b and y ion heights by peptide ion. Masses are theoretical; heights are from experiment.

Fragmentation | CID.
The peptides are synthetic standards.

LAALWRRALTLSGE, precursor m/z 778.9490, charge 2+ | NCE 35
256.166 ... 14 b3
292.114 ... 12 y3
369.250 ... 8 b4
405.198 ... 9 y4
434.269 ... 16 b7++
469.788 ... 13 b8++
501.788 ... 5 y9++
506.246 ... 8 y5
526.330 ... 13 b9++
555.329 ... 16 b5
576.854 ... 23 b10++
594.828 ... 10 y10++
619.330 ... 23 y6
633.396 ... 23 b11++
651.370 ... 12 y11++
676.912 ... 20 b12++
686.888 ... 15 y12++
690.367 ... 15 y7
705.422 ... 100 b13++
711.430 ... 23 b6
722.407 ... 19 y13++
846.468 ... 45 y8
867.531 ... 14 b7
938.568 ... 5 b8
1002.569 ... 5 y9
1051.652 ... 5 b9
1152.700 ... 3 b10
1188.648 ... 4 y10
1265.784 ... 1 b11
1301.732 ... 1 y11
1372.770 ... 1 y12
1409.838 ... 2 b13

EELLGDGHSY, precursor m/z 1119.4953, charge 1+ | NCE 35
372.177 ... 1 b3
406.172 ... 10 y3
463.194 ... 23 y4
485.261 ... 1 b4
542.282 ... 2 b5
578.221 ... 11 y5
635.242 ... 54 y6
657.309 ... 3 b6
714.330 ... 2 b7
748.326 ... 32 y7
851.389 ... 94 b8
861.410 ... 47 y8
938.421 ... 100 b9
990.453 ... 10 y9

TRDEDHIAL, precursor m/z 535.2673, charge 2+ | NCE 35
203.139 ... 2 y2
227.145 ... 1 y4++
258.156 ... 1 b2
284.658 ... 1 y5++
309.130 ... 1 b5++
316.223 ... 1 y3
349.179 ... 1 y6++
373.183 ... 2 b3
377.659 ... 67 b6++
434.201 ... 79 b7++
453.282 ... 2 y4
469.720 ... 100 b8++
484.743 ... 1 y8++
502.226 ... 3 b4
568.309 ... 1 y5
617.253 ... 8 b5
697.352 ... 1 y6
754.311 ... 35 b6
812.378 ... 1 y7
867.396 ... 5 b7
938.433 ... 1 b8

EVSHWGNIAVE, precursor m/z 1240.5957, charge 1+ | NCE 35
431.250 ... 1 y4
453.209 ... 1 b4
602.314 ... 1 y6
639.289 ... 10 b5
696.310 ... 4 b6
788.394 ... 7 y7
810.353 ... 13 b7
923.437 ... 51 b8
925.453 ... 9 y8
994.474 ... 47 b9
1012.485 ... 10 y9
1093.542 ... 100 b10
1111.553 ... 3 y10

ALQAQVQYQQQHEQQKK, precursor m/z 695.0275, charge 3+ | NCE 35
202.137 ... 1 y3++
266.166 ... 1 y4++
275.208 ... 1 y2
313.187 ... 5 b3
330.687 ... 1 y5++
384.224 ... 4 b4
399.217 ... 1 y6++
403.266 ... 1 y3
463.246 ... 1 y7++
512.283 ... 3 b5
527.275 ... 2 y8++
531.325 ... 1 y4
591.305 ... 2 y9++
611.351 ... 4 b6
660.367 ... 2 y5
672.836 ... 6 y10++
712.357 ... 1 b12++
736.866 ... 14 y11++
739.410 ... 1 b7
786.400 ... 23 y12++
797.426 ... 1 y6
840.908 ... 1 b14++
850.429 ... 38 y13++
885.948 ... 100 y14++
902.473 ... 1 b8
904.937 ... 1 b15++
925.485 ... 1 y7
949.977 ... 57 y15++
968.985 ... 1 b16++
1006.519 ... 1 y16++
1030.532 ... 1 b9
1053.544 ... 1 y8
1158.590 ... 1 b10
1181.602 ... 1 y9
1286.649 ... 1 b11
1344.666 ... 1 y10
1423.708 ... 1 b12
1472.724 ... 1 y11
1552.750 ... 1 b13
1571.792 ... 1 y12
1680.809 ... 1 b14

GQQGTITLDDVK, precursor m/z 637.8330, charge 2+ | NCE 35
186.087 ... 6 b2
246.181 ... 12 y2
314.146 ... 12 b3
361.208 ... 9 y3
371.167 ... 4 b4
402.229 ... 1 y7++
452.753 ... 1 y8++
472.215 ... 10 b5
476.235 ... 23 y4
481.264 ... 1 y9++
545.293 ... 100 y10++
585.299 ... 21 b6
589.319 ... 20 y5
609.322 ... 1 y11++
686.347 ... 5 b7
690.367 ... 79 y6
799.431 ... 11 b8
803.451 ... 40 y7
904.499 ... 18 y8
914.458 ... 9 b9
961.520 ... 83 y9
1029.485 ... 16 b10
1089.579 ... 55 y10
1128.553 ... 11 b11

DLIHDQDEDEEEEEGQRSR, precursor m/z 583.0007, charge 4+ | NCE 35
175.119 ... 1 y1
209.630 ... 1 y3++
229.118 ... 10 b2
240.134 ... 1 b4++
244.796 ... 3 y6+++
262.151 ... 1 y2
273.659 ... 1 y4++
287.811 ... 1 y7+++
297.648 ... 1 b5++
302.170 ... 5 y5++
342.202 ... 2 b3
361.677 ... 3 b6++
366.691 ... 4 y6++
373.839 ... 2 y9+++
416.853 ... 2 y10+++
419.190 ... 6 b7++
431.212 ... 9 y7++
455.196 ... 9 y11+++
479.261 ... 2 b4
483.712 ... 20 b8++
495.734 ... 20 y8++
498.210 ... 3 y12+++
536.552 ... 4 y13+++
541.225 ... 10 b9++
546.311 ... 2 y4
560.255 ... 44 y9++
594.288 ... 2 b5
605.747 ... 6 b10++
617.581 ... 2 y15+++
624.776 ... 29 y10++
663.267 ... 8 y16+++
670.268 ... 5 b11++
682.290 ... 58 y11++
689.951 ... 2 b17+++
700.962 ... 100 y17+++
722.347 ... 6 b6
734.789 ... 2 b12++
746.811 ... 13 y12++
799.310 ... 1 b13++
804.324 ... 6 y13++
837.374 ... 6 b7
861.417 ... 1 y7
863.832 ... 1 b14++
868.354 ... 1 y14++
892.342 ... 1 b15++
925.867 ... 1 y15++
956.372 ... 1 b16++
966.416 ... 5 b8
990.460 ... 1 y8
994.397 ... 1 y16++
1081.443 ... 3 b9
1210.486 ... 1 b10
1339.528 ... 1 b11

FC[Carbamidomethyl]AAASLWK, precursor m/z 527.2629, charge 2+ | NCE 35
267.158 ... 1 y4++
308.106 ... 35 b2
333.192 ... 8 y2
338.195 ... 1 y6++
379.143 ... 14 b3
446.276 ... 4 y3
450.181 ... 7 b4
453.729 ... 10 y8++
521.218 ... 18 b5
533.308 ... 7 y4
604.345 ... 15 y5
608.250 ... 3 b6
675.382 ... 32 y6
721.334 ... 3 b7
746.420 ... 100 y7
906.450 ... 9 y8
907.413 ... 10 b8

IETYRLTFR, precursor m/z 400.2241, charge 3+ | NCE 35
161.597 ... 1 y2++
175.119 ... 1 y1
212.121 ... 1 y3++
243.134 ... 12 b2
268.663 ... 1 y4++
322.187 ... 1 y2
332.177 ... 1 b5++
344.182 ... 1 b3
346.714 ... 1 y5++
388.719 ... 6 b6++
423.235 ... 1 y3
428.245 ... 3 y6++
439.243 ... 1 b7++
478.769 ... 100 y7++
512.777 ... 1 b8++
536.319 ... 1 y4
543.291 ... 42 y8++
663.346 ... 1 b5
877.478 ... 1 b7

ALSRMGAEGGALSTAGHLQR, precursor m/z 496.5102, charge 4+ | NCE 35
175.119 ... 4 y1
185.112 ... 20 y4+++
185.128 ... 20 b2
204.119 ... 1 y5+++
261.480 ... 1 y7+++
272.160 ... 2 b3
277.164 ... 2 y4++
280.155 ... 1 b5++
290.491 ... 1 y8+++
303.178 ... 3 y2
305.675 ... 1 y5++
328.186 ... 4 y9+++
341.193 ... 19 y6++
344.184 ... 8 b7++
351.865 ... 6 y10+++
370.872 ... 4 y11+++
389.879 ... 11 y12+++
391.717 ... 14 y7++
408.705 ... 21 b8++
416.262 ... 3 y3
428.262 ... 14 b4
432.893 ... 6 y13+++
435.233 ... 51 y8++
437.216 ... 15 b9++
456.572 ... 13 y14+++
465.727 ... 14 b10++
475.580 ... 7 y15+++
491.775 ... 3 y9++
501.245 ... 2 b11++
519.260 ... 3 y16+++
523.260 ... 3 b17+++
527.294 ... 17 y10++
553.320 ... 4 y4
555.804 ... 36 y11++
557.787 ... 9 b12++
559.302 ... 4 b5
560.954 ... 2 b18+++
571.293 ... 5 y17+++
584.315 ... 100 y12++
603.641 ... 2 b19+++
610.342 ... 7 y5
616.324 ... 5 b6
637.999 ... 10 y19+++
648.836 ... 21 y13++
651.827 ... 5 b14++
681.379 ... 3 y6
684.355 ... 4 y14++
687.346 ... 11 b15++
687.361 ... 11 b7
712.866 ... 3 y15++
778.386 ... 2 y16++
782.427 ... 3 y7
784.386 ... 1 b17++
816.403 ... 4 b8
840.928 ... 1 b18++
856.436 ... 1 y17++
869.459 ... 1 y8
873.425 ... 2 b9
904.957 ... 1 b19++
930.446 ... 2 b10
956.495 ... 1 y19++
1001.483 ... 2 b11

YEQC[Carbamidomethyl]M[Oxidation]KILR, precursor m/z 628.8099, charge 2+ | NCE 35
175.119 ... 1 y1
265.195 ... 37 y4++
288.203 ... 42 y2
293.113 ... 33 b2
338.712 ... 1 y5++
401.287 ... 55 y3
418.728 ... 3 y6++
421.172 ... 19 b3
428.670 ... 4 b6++
482.757 ... 100 y7++
485.212 ... 2 b7++
529.382 ... 32 y4
541.754 ... 2 b8++
547.278 ... 47 y8++
581.202 ... 14 b4
676.417 ... 29 y5
728.238 ... 11 b5
836.448 ... 83 y6
856.333 ... 16 b6
964.507 ... 69 y7
969.417 ... 30 b7
1082.501 ... 36 b8
1093.549 ... 2 y8